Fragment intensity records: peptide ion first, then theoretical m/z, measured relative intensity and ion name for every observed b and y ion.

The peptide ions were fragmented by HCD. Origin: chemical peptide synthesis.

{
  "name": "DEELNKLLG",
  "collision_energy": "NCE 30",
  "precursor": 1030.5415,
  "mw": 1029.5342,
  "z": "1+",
  "data": [[245.077,30,"b2"],[374.119,77,"b3"],[430.302,23,"y4"],[487.203,26,"b4"],[601.246,11,"b5"],[729.341,18,"b6"],[842.425,100,"b7"],[955.509,38,"b8"]]
}

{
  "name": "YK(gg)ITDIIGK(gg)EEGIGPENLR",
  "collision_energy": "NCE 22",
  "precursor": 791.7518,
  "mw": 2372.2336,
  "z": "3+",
  "data": [[136.074,7,"imm. Y"],[175.119,7,"y1"],[288.203,3,"y2"],[406.208,25,"b2"],[519.293,18,"b3"],[557.280,3,"y10^2+"],[620.340,5,"b4"],[628.341,28,"y5"],[630.851,14,"b9^2+"],[678.349,14,"y11^2+"],[685.363,100,"y6"],[695.372,17,"b10^2+"],[706.860,37,"y12^2+"],[735.367,11,"b5"],[759.894,31,"b11^2+"],[763.402,18,"y13^2+"],[788.404,12,"b12^2+"],[798.447,12,"y7"],[819.944,9,"y14^2+"],[844.946,45,"b13^2+"],[848.451,26,"b6"],[855.468,45,"y8"],[873.457,14,"b14^2+"],[877.458,5,"y15^2+"],[927.981,32,"y16^2+"],[961.535,38,"b7"],[984.511,82,"y9"],[1018.557,9,"b8"],[1100.068,3,"b18^2+"],[1105.592,3,"y18^2+"],[1113.553,27,"y10"],[1412.713,6,"y12"]]
}

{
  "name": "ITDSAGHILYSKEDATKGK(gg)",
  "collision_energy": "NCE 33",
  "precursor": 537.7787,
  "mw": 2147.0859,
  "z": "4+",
  "data": [[131.081,13,"y1^2+"],[215.139,41,"b2"],[261.156,19,"y1"],[318.177,33,"y2"],[446.272,18,"y3"],[488.235,4,"b5"],[495.764,14,"y8^2+"],[535.286,12,"y13^3+"],[539.280,18,"y9^2+"],[545.257,5,"b6"],[547.320,22,"y4"],[554.293,15,"y14^3+"],[577.972,11,"y15^3+"],[606.983,37,"y16^3+"],[618.357,32,"y5"],[620.812,25,"y10^2+"],[645.325,85,"y17^3+"],[677.354,41,"y11^2+"],[679.008,100,"y18^3+"],[682.315,25,"b7"],[733.384,56,"y6"],[733.896,23,"y12^2+"],[795.400,21,"b8"],[802.426,24,"y13^2+"],[830.936,28,"y14^2+"],[862.427,54,"y7"],[866.455,15,"y15^2+"],[909.971,25,"y16^2+"],[967.484,11,"y17^2+"],[990.521,7,"y8"],[1077.553,11,"y9"],[1240.617,8,"y10"],[1353.701,11,"y11"]]
}

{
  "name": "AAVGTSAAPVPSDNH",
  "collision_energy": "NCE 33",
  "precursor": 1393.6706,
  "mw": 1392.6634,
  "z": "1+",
  "data": [[156.077,5,"y1"],[270.120,8,"y2"],[385.147,4,"y3"],[400.219,2,"b5"],[472.179,4,"y4"],[487.251,3,"b6"],[558.288,4,"b7"],[569.231,100,"y5"],[629.325,5,"b8"],[668.300,2,"y6"],[726.378,2,"b9"],[765.353,27,"y7"],[825.446,2,"b10"],[836.390,8,"y8"],[907.427,2,"y9"],[994.459,2,"y10"],[1152.528,2,"y12"]]
}

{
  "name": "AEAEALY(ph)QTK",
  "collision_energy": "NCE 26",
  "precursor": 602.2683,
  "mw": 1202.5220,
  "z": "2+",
  "data": [[147.113,4,"y1"],[201.087,95,"b2"],[248.160,4,"y2"],[272.124,44,"b3"],[366.670,2,"y5^2+"],[376.219,6,"y3"],[401.167,19,"b4"],[402.189,10,"y6^2+"],[466.710,4,"y7^2+"],[472.204,9,"b5"],[502.228,28,"y8^2+"],[566.750,3,"y9^2+"],[585.288,5,"b6"],[619.249,46,"y4"],[732.333,53,"y5"],[803.370,100,"y6"],[828.318,2,"b7"],[932.412,35,"y7"],[956.376,1,"b8"],[1003.450,83,"y8"],[1057.424,2,"b9"]]
}

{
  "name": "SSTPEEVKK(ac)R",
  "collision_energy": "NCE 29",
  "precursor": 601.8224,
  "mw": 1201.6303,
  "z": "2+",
  "data": [[175.071,3,"b2"],[175.119,4,"y1"],[276.119,1,"b3"],[351.219,1,"y5^2+"],[415.740,2,"y6^2+"],[464.267,100,"y7^2+"],[473.319,5,"y3"],[514.790,26,"y8^2+"],[558.306,3,"y9^2+"],[572.388,6,"y4"],[701.430,10,"y5"],[830.473,7,"y6"],[927.526,46,"y7"],[1028.573,2,"y8"]]
}

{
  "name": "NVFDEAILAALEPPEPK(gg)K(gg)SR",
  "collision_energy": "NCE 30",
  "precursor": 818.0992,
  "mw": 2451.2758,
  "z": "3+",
  "data": [[175.119,2,"y1"],[214.119,31,"b2"],[262.151,3,"y2"],[361.187,7,"b3"],[422.243,5,"y5^2+"],[476.214,3,"b4"],[504.289,2,"y3"],[535.291,4,"y7^2+"],[583.817,99,"y8^2+"],[605.257,2,"b5"],[676.294,6,"b6"],[704.881,1,"y10^2+"],[740.399,4,"y11^2+"],[775.918,8,"y12^2+"],[789.378,6,"b7"],[832.460,11,"y13^2+"],[843.480,13,"y5"],[889.002,5,"y14^2+"],[902.462,1,"b8"],[924.521,4,"y15^2+"],[972.522,1,"y6"],[973.499,5,"b9"],[989.042,3,"y16^2+"],[1044.536,4,"b10"],[1046.555,8,"y17^2+"],[1069.575,10,"y7"],[1120.089,11,"y18^2+"],[1166.628,100,"y8"],[1169.624,2,"y19^2+"],[1295.670,15,"y9"],[1408.754,8,"y10"],[1479.791,8,"y11"],[1480.768,3,"b14"],[1550.828,4,"y12"],[1663.913,1,"y13"]]
}

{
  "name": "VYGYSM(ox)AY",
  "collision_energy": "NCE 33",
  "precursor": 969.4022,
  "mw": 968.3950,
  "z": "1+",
  "data": [[182.081,6,"y1"],[253.118,15,"y2"],[263.139,60,"b2"],[320.160,100,"b3"],[400.154,44,"y3"],[483.224,7,"b4"],[487.186,28,"y4"],[570.256,3,"b5"],[707.271,5,"y6"],[717.291,7,"b6"],[788.328,8,"b7"],[870.334,5,"y7"]]
}

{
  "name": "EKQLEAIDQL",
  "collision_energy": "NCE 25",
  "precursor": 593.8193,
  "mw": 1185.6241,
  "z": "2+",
  "data": [[132.102,40,"y1"],[258.145,9,"b2"],[260.160,47,"y2"],[350.187,4,"b6^2+"],[375.187,78,"y3"],[386.203,13,"b3"],[406.729,4,"b7^2+"],[464.243,23,"b8^2+"],[488.271,19,"y4"],[499.287,30,"b4"],[528.272,35,"b9^2+"],[559.309,37,"y5"],[628.330,49,"b5"],[688.351,21,"y6"],[699.367,39,"b6"],[801.435,5,"y7"],[812.451,100,"b7"],[927.478,72,"b8"],[929.494,8,"y8"],[1055.537,33,"b9"]]
}

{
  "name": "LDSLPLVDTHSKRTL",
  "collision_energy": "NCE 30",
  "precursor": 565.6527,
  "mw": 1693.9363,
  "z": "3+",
  "data": [[132.102,19,"y1"],[229.118,17,"b2"],[316.150,16,"b3"],[389.251,1,"y3"],[421.746,4,"y7^2+"],[429.234,1,"b4"],[479.259,1,"y8^2+"],[526.287,1,"b5"],[528.793,8,"y9^2+"],[585.336,5,"y10^2+"],[604.378,3,"y5"],[633.862,100,"y11^2+"],[690.404,6,"y12^2+"],[733.920,22,"y13^2+"],[741.437,3,"y6"],[782.428,3,"b14^2+"],[791.433,11,"y14^2+"],[842.484,4,"y7"],[957.511,5,"y8"],[1056.580,3,"y9"],[1266.716,2,"y11"]]
}

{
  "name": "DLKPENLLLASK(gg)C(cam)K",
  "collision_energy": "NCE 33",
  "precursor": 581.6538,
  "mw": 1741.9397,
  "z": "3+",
  "data": [[147.113,2,"y1"],[229.118,4,"b2"],[307.143,25,"y2"],[318.660,1,"y4^2+"],[349.179,6,"b6^2+"],[354.179,4,"y5^2+"],[357.213,3,"b3"],[405.721,7,"b7^2+"],[410.721,5,"y6^2+"],[462.263,4,"b8^2+"],[549.281,17,"y3"],[554.324,1,"b10^2+"],[583.309,6,"b5"],[636.313,62,"y4"],[693.874,2,"y11^2+"],[697.352,61,"b6"],[707.350,100,"y5"],[757.922,4,"y12^2+"],[810.436,85,"b7"],[820.435,99,"y6"],[923.520,31,"b8"],[933.519,15,"y7"],[1036.604,2,"b9"]]
}